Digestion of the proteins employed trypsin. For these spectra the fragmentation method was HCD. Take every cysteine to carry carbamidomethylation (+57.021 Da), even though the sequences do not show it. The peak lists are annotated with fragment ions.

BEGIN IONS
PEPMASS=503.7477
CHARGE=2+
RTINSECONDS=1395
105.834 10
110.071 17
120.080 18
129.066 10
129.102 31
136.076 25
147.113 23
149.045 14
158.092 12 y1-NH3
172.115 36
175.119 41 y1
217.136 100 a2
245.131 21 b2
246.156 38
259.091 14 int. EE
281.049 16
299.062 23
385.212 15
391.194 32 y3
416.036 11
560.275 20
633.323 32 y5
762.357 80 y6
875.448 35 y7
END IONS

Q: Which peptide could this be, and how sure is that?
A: MLEEISER
Match confidence: almost certain, 99%
Other candidates: nothing close